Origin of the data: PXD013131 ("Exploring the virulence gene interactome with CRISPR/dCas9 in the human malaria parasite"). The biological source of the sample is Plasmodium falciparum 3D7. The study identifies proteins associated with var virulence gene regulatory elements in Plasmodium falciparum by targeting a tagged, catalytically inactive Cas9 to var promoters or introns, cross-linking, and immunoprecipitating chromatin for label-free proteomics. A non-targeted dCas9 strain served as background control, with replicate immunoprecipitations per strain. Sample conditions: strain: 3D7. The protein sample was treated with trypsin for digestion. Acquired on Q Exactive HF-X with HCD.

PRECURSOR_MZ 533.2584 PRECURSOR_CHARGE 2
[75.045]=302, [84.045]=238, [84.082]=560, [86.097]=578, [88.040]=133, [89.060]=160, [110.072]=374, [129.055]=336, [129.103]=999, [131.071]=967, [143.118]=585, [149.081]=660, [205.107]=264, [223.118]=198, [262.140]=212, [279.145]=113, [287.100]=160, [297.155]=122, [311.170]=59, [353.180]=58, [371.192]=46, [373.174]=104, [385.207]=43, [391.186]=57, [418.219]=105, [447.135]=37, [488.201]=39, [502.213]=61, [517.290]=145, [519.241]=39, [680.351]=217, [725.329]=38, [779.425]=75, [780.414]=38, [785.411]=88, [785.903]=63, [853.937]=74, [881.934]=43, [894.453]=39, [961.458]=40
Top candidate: NGDVYVWGR
Confidence: 90%
Modified residues: none
Chemical formula: C48H68N14O14
Calculated mass: 1064.5039 Da
Mass error: -1.6 ppm
Intensity explained: 10%
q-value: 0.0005
Source protein: UVB-resistance protein UVR8 homologue (PF3D7_1137400, Q8IHZ1)
Location: 260-268
Taxon: Plasmodium falciparum
Neutral mass: 1064.502 Da
Order not fixed by the main ion series: N1-G2, W7-R9
Annotated peaks:
  88.04 imm(D)
  287.10 b3
  418.22 y3
  517.29 y4
  680.35 y5
  779.43 y6
  894.45 y7